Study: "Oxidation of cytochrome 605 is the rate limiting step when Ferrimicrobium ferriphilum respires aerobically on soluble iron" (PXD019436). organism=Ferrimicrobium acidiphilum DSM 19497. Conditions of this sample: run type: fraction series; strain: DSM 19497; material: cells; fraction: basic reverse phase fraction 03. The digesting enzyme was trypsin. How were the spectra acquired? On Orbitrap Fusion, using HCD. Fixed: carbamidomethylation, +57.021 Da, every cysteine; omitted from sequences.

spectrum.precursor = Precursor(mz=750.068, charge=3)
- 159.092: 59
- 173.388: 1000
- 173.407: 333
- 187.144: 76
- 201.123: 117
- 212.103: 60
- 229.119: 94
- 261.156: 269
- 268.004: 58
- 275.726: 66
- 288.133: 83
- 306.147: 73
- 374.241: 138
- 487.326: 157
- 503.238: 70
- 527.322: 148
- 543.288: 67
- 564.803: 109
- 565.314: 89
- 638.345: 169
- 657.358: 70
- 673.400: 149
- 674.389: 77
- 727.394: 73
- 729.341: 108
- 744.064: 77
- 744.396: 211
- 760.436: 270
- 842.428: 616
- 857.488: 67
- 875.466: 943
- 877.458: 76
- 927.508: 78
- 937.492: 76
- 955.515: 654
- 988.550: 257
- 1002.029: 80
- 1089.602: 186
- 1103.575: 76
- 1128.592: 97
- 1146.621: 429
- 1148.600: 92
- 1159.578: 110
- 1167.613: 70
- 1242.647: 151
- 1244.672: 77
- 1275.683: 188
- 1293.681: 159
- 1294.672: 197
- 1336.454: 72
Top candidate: DLAEKGDLIFGTIDSWLINK
Certainty: 99%
Calculated mass: 2247.1787 Da | Matched intensity: 65% | Bonds covered: 13 of 19 | Protein match: Glycerol kinase (glpK2, A0A0D8FQZ6) | Position in protein: 152-171 | Species: Ferrimicrobium acidiphilum | Observed mass: 2247.182 Da | Order taken from the database: D1-L2, A3-D7, N19-K20
Matched peaks: 159.092: immonium W, 201.123: a2, 229.119: b2, 261.156: y2, 288.133: int. FGT-H2O, 306.147: int. FGT, 374.241: y3, 487.326: y4, 543.288: b10-NH3++, 564.803: y10-H2O++, 638.345: y11-H2O++, 673.400: y5, 729.341: b7, 744.064: parent-H2O+++, 744.396: parent-NH3+++, 760.436: y6, 842.428: b8, 875.466: y7, 937.492: b9-H2O, 955.515: b9, 988.550: y8, 1002.029: y18-NH3++, 1089.602: y9, 1146.621: y10, 1242.647: b12-H2O, 1275.683: y11-H2O, 1293.681: y11